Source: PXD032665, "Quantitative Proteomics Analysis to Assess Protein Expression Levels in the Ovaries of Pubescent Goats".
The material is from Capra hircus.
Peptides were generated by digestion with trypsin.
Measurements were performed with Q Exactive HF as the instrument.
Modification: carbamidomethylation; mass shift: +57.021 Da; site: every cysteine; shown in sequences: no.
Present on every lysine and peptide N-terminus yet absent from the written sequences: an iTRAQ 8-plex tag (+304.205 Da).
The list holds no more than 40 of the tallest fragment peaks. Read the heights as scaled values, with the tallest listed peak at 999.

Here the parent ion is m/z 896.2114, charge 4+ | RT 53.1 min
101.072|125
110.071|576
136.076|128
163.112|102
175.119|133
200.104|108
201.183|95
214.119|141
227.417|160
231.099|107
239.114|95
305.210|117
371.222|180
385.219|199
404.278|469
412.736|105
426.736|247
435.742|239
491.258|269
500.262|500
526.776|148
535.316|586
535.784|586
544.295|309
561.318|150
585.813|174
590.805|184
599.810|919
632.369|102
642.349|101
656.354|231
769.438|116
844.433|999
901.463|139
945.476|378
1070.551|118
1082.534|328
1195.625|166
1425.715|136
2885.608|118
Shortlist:
1. VMPHTEAQIVNMETGTLTELHTPGELCIR: fairly high, 90%
Mods: only the fixed ones
Monoisotopic mass: 3580.7995 Da
Error: +4.8 ppm
Explained intensity: 87%
Bond coverage: 16 of 28
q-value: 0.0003
Source protein: Medium-chain acyl-CoA ligase ACSF2, mitochondrial (ACSF2, A0A8C2SDH4)
Location: 470-498
Taxon: Capra hircus
Stretches of unproven order: V10-L17, T18-E19, P23-E25, L26-I28
Marked peaks:
101.072 immonium Q
110.071 immonium H
175.119 y1
200.104 internal AQ
214.119 internal VN
231.099 internal TE
239.114 internal HT
305.210 cleaved tag
385.219 b4++
404.278 b1
426.736 b5-H2O++
435.742 b5++
491.258 b6-H2O++
500.262 b6++
526.776 b7-H2O++
535.316 b2
535.784 b7++
544.295 y4-NH3
561.318 y4
590.805 b8-H2O++
599.810 b8++
632.369 b3
656.354 b9++
769.438 b4
844.433 y7
945.476 y8
1070.551 b7
1082.534 y9
1195.625 y10
1425.715 y12